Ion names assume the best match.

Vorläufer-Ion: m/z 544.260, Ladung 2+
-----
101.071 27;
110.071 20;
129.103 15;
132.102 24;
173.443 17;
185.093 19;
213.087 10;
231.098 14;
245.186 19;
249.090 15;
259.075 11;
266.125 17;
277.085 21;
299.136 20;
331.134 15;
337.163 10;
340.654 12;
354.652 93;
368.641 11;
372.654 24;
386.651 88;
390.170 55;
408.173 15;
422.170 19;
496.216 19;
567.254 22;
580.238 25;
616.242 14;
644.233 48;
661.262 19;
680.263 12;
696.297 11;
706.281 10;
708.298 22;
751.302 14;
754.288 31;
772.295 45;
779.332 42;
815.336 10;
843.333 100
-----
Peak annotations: 101.071: Imm-Q, 110.071: Imm-H, 132.102: y1+, 213.087: b2-CH4SO+, 231.098: int ET, 245.186: y2+, 249.090: a2+, 259.075: b2-H2O+, 266.125: int HQ, 277.085: b2+, 337.163: int HQA, 386.651: b6++, 422.170: b7++, 496.216: int TEHQ, 580.238: b5-CH4SO+, 616.242: a5+, 644.233: b5+, 708.298: b6-CH4SO+, 754.288: b6-H2O+, 772.295: b6+, 779.332: b7-CH4SO+, 815.336: a7+, 843.333: b7+
Proposed sequence: M[Oxidation]ETEHQALL - 98%
PTMs: oxidation on M1
Calculated monoisotopic mass: 1086.5016 Da
Protein: Tuftelin (TUFT1, Q9NNX1)
Species: Homo sapiens
Observed mass: 1086.505 Da
Order not fixed by the main ion series: M1-E2, T3-H5

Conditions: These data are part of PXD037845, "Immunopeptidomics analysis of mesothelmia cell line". Species sampled: Homo sapiens. Undigested sample; no protease applied. Measurements were performed with Orbitrap Fusion as the instrument.